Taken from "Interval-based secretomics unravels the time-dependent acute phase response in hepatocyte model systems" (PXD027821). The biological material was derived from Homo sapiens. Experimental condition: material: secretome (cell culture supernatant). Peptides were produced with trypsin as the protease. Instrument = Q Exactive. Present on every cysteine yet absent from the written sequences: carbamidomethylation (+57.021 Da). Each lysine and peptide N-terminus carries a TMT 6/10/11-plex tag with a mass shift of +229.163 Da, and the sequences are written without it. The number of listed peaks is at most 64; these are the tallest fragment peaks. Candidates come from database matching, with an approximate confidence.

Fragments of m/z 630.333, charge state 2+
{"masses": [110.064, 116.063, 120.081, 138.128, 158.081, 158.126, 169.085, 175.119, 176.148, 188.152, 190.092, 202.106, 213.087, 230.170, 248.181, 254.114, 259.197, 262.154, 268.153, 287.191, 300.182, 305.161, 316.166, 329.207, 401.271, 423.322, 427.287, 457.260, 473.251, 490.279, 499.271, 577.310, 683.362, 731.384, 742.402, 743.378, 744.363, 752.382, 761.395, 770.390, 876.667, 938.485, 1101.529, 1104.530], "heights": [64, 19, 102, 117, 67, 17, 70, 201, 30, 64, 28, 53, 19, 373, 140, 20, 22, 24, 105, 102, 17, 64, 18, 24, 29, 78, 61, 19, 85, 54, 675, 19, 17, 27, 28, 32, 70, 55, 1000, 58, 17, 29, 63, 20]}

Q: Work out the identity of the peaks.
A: 175.119 y1; 490.279 y4; 577.310 y5; 761.395 y7; 287.191 b1; 499.271 b3; 683.362 b5; 770.390 b6; 938.485 b8; 305.161 y2-NH3; 473.251 y4-NH3; 743.378 y7-H2O; 744.363 y7-NH3; 752.382 b6-H2O; 259.197 a1; 213.087 internal-PD; 316.166 internal-PAF; 120.081 imm F; 230.170 whole tag

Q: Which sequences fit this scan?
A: GPDPSSPAFR, almost certain, 99%

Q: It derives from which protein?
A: Thrombospondin-1 (THBS1, P07996), residues 51 to 60.

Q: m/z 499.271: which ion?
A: m/z 499.271 is b3: the first 3 residues (GPD), charge 1+.